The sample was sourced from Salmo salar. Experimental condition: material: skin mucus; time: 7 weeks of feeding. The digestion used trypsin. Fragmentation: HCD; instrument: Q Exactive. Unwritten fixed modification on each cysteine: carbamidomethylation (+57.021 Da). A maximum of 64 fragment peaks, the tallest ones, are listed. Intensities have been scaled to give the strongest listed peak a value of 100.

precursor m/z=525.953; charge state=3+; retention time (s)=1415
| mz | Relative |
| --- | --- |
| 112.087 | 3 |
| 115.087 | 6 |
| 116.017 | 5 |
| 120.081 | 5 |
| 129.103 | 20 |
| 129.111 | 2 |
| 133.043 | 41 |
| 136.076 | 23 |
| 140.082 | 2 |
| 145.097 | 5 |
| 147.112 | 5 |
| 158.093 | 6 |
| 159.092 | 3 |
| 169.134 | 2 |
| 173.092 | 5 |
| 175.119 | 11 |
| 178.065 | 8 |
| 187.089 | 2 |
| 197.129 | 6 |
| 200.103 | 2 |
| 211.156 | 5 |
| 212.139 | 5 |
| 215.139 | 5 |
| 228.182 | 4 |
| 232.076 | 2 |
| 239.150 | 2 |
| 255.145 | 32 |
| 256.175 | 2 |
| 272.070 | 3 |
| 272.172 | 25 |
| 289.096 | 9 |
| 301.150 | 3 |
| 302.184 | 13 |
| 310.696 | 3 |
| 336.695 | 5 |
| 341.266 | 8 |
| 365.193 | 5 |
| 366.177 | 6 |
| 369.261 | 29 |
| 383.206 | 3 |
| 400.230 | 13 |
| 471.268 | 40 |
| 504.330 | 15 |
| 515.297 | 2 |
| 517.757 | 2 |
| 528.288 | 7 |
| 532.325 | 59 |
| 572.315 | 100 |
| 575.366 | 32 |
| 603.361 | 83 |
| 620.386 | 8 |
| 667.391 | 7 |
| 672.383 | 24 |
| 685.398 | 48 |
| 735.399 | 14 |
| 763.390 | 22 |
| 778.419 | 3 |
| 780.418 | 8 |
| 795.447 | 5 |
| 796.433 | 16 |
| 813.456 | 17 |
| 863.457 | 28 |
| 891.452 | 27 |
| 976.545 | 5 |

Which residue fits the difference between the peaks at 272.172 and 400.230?
The match is glutamine (Q): gap 128.058, residue mass 128.059.

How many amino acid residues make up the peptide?
Residue count: 13.

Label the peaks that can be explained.
112.087: imm. R-NH3
120.081: b2-NH3(2+)
129.111: a1
133.043: imm. C(cam)
136.076: imm. Y
145.097: internal TA-CO
158.093: y1-NH3
173.092: internal TA
175.119: y1
197.129: internal LT-H2O
200.103: internal AQ
215.139: internal LT
228.182: a2
232.076: internal AC
239.150: b2-NH3
255.145: y2-NH3
256.175: b2
272.172: y2
289.096: internal CQ
301.150: internal TAQ
302.184: b5(2+)
341.266: a3
369.261: b3
383.206: y3-NH3
400.230: y3
471.268: y4
504.330: a4
515.297: b4-NH3
532.325: b4
572.315: y5
575.366: a5
603.361: b5
667.391: y6-H2O
685.398: y6
735.399: a6
763.390: b6
795.447: y7-H2O
796.433: y7-NH3
813.456: y7
863.457: a7
891.452: b7

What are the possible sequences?
  RVLYACQLTAQPR [confident, 99%]

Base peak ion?
The ion at m/z 572.315 is y5, corresponding to the last 5 residues (TAQPR), charge 1+.

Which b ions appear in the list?
b2, b3, b4, b5, b6 and b7.